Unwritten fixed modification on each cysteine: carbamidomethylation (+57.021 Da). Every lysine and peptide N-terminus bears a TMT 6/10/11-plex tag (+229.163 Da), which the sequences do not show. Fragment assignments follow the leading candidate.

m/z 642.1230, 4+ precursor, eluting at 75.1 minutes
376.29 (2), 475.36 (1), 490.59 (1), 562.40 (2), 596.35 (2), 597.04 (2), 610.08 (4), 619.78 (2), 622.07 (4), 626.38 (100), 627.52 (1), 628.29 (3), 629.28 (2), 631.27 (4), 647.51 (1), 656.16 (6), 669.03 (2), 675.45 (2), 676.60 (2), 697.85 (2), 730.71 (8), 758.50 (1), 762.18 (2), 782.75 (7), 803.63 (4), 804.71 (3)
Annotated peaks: y9 2+ 656.16 | y11 2+ +PD 762.18 | b7 2+ 628.29
Top candidate: M(ox)PVIKPDIANWELSVK with a sodium ion in place of a proton (+21.982 Da); the site is not settled - 0.90
Species: Homo sapiens
Observed mass: 2564.463 Da

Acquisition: Sample from Homo sapiens. Enzyme used for proteolysis: trypsin. Fragmentation | CID. Fragment tolerance: 0.5 m/z.